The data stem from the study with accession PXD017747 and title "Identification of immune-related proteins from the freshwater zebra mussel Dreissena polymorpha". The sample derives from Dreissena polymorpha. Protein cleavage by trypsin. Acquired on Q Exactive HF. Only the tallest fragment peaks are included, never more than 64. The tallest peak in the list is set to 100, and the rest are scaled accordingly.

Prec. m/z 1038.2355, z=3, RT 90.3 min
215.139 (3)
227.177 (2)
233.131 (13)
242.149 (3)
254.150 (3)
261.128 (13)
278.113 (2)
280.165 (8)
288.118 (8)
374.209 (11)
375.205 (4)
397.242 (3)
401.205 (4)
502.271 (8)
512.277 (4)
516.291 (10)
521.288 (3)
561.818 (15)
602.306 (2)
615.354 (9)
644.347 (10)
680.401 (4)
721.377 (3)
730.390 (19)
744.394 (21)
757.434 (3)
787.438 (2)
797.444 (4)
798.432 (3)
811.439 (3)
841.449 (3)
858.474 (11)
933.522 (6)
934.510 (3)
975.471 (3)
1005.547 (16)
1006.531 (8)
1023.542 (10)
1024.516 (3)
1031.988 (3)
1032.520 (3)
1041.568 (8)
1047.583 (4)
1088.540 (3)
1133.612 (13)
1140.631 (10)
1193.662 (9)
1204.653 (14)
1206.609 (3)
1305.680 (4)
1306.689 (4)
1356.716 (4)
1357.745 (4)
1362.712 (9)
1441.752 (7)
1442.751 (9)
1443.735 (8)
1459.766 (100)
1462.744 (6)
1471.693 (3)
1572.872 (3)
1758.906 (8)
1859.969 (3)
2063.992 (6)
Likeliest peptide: M[Oxidation]ILQLEPVTVLTGELPGTAQFTLQNLNR
Confidence in the match: 0.90
Modified residues: oxidation on M1
Calculated mass: 3111.6638 Da
Precursor mass error: +6.7 ppm
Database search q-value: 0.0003
Taxon: Dreissena polymorpha
Neutral mass: 3111.685 Da
Annotation: 215.139 is internal LT, 227.177 is internal IL, 233.131 is a2, 242.149 is internal LQ, 261.128 is b2, 288.118 is internal TGE, 374.209 is b3, 397.242 is internal PVTV, 401.205 is internal LTGE, 502.271 is b4, 516.291 is y4, 615.354 is b5, 644.347 is y5, 680.401 is b6-CH4SO, 721.377 is y13-H2O^2+, 730.390 is y13^2+, 744.394 is b6, 757.434 is y6, 841.449 is b7, 858.474 is y7, 1005.547 is y8, 1023.542 is b9-H2O, 1041.568 is b9, 1133.612 is y9, 1140.631 is b10, 1204.653 is y10, 1305.680 is y11, 1306.689 is y11 iso1, 1362.712 is y12, 1441.752 is y13-H2O, 1442.751 is y13-NH3, 1459.766 is y13, 1572.872 is y14, 1758.906 is y16, 1859.969 is y17